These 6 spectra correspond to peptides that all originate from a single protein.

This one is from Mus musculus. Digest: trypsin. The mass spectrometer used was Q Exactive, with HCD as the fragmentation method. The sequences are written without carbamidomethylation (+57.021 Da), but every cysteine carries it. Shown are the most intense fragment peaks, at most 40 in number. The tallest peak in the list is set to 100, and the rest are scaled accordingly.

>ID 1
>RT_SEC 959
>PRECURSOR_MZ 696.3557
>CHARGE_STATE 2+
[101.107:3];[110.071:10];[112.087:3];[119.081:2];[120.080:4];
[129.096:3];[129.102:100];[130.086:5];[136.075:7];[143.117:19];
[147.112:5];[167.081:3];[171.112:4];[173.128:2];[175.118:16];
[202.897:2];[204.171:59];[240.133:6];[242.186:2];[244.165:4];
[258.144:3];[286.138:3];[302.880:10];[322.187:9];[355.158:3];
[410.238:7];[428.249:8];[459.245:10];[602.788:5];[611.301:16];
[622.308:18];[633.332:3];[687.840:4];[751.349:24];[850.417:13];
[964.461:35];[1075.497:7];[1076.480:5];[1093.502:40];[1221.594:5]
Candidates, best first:
* GLKENVEYHFR (very strong)
Assignments: y1 175.118, y2 322.187, y3 459.245, y4 622.308, y5 751.349, y6 850.417, y7 964.461, y8 1093.502, y9 1221.594, y9²⁺ 611.301, b2 171.112, b4 428.249, y8-H2O 1075.497, y8-NH3 1076.480, y9-NH3²⁺ 602.788, b4-H2O 410.238, a2 143.117, p-NH3²⁺ 687.840, int KE-H2O 240.133, int LK 242.186, int KE 258.144, imm. K 101.107, imm. H 110.071, imm. R-NH3 112.087, imm. F 120.080, imm. Y 136.075

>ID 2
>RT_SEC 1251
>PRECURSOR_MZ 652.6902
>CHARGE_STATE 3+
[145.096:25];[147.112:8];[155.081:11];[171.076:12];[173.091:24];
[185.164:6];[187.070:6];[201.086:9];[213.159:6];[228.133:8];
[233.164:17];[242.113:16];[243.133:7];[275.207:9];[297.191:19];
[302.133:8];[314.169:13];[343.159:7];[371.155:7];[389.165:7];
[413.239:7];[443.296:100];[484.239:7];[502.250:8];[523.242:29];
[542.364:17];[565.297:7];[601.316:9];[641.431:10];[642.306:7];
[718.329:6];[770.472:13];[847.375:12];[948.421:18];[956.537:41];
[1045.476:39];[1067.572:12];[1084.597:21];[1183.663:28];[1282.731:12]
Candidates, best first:
* ATSTAELVVQGEEVVPAKK (very strong)
Assignments: y1 147.112, y2 275.207, y4 443.296, y5 542.364, y6 641.431, y7 770.472, y9 956.537, y10 1084.597, y11 1183.663, y12 1282.731, b2 173.091, y10-NH3 1067.572, b2-H2O 155.081, b3-H2O 242.113, b4-H2O 343.159, a2 145.096, int LV-CO 185.164, int GE 187.070, int AE 201.086, int LV 213.159, int VQ 228.133, int EL 243.133, int PAK 297.191, int TAE 302.133, int AEL 314.169, int STAE 389.165, int AELV 413.239

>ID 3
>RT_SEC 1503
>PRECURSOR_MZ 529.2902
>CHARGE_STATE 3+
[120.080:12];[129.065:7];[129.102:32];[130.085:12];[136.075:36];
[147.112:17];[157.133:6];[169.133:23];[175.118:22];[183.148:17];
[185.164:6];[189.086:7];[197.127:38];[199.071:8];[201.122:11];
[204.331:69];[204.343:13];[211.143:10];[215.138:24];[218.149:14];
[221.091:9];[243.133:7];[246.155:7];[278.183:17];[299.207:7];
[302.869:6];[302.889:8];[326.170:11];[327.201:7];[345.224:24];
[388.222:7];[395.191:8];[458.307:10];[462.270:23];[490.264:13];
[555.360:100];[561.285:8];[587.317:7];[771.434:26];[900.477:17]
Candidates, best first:
* YGLGVPVESEPIVAR (very strong)
Assignments: y1 175.118, y2 246.155, y3 345.224, y4 458.307, y5 555.360, y5²⁺ 278.183, y7 771.434, y8 900.477, b2 221.091, b5 490.264, b6 587.317, a5 462.270, int VP-CO 169.133, int PI-CO 183.148, int VP 197.127, int PI 211.143, int PVE 326.170, int GLGV 327.201, imm. Y 136.075

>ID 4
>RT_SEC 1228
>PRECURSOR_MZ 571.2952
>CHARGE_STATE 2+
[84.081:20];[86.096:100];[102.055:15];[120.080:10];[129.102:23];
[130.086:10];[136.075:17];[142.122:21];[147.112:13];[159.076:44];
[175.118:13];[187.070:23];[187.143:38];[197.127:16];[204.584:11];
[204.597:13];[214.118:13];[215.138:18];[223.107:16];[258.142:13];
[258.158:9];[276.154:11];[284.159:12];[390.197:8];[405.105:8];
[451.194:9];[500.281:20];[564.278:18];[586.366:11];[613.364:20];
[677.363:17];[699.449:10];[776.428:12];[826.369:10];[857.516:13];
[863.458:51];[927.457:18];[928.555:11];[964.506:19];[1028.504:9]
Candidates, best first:
* ITSYLLEM[+15.9949]R (strong)
Assignments: y1 175.118, y3 451.194, y4 564.278, y5 677.363, y7 927.457, y8 1028.504, b2 215.138, y4-CH4SO 500.281, y5-CH4SO 613.364, y6-CH4SO 776.428, y7-CH4SO 863.458, y8-CH4SO 964.506, b2-H2O 197.127, b3-H2O 284.159, a2 187.143, imm. L/I 86.096, imm. E 102.055, imm. Y 136.075

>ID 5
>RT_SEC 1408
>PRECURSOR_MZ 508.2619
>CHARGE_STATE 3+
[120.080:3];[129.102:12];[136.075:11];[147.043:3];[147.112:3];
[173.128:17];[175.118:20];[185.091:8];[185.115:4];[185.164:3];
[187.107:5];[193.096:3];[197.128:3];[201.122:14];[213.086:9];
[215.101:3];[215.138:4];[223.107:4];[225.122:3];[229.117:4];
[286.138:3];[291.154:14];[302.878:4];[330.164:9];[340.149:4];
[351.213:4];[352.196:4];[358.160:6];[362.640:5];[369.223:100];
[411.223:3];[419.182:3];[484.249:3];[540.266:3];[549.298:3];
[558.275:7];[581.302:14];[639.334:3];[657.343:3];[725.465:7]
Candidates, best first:
* TVELDVADVPDPPR (very strong)
Assignments: y1 175.118, y3 369.223, y3²⁺ 185.115, y4 484.249, y5 581.302, y5²⁺ 291.154, b2 201.122, b3 330.164, b5 558.275, b6 657.343, y3-H2O 351.213, y3-NH3 352.196, b5-H2O 540.266, b6-H2O 639.334, a2 173.128, int PD-CO 185.091, int DV-CO 187.107, int VP 197.128, int PD 213.086, int DV 215.101, int VE 229.117, int DVA 286.138, int ELD-H2O 340.149, int ELD 358.160

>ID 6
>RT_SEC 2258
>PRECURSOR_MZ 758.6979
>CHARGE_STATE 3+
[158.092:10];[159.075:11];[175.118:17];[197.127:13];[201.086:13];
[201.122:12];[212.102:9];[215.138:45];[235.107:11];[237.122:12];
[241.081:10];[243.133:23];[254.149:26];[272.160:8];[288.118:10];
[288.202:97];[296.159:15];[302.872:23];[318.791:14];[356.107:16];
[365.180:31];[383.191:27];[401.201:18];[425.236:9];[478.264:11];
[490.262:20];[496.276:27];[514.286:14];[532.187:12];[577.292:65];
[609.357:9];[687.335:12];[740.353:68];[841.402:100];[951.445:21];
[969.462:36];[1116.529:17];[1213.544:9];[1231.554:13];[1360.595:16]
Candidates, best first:
* EIASLLSAEEDFQTYSSDLR (very strong)
Assignments: y1 175.118, y2 288.202, y4 490.262, y5 577.292, y6 740.353, y7 841.402, y8 969.462, y9 1116.529, y10 1231.554, y11 1360.595, b2 243.133, b4 401.201, b5 514.286, y1-NH3 158.092, y4-NH3²⁺ 237.122, y8-H2O 951.445, y10-H2O 1213.544, b3-H2O 296.159, b4-H2O 383.191, b5-H2O 496.276, b6-H2O 609.357, a2 215.138, int AS 159.075, int AE 201.086, int SL 201.122, int IAS-H2O 254.149, int IAS 272.160, int SAE 288.118

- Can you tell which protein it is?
  Titin (Ttn, A2ASS6).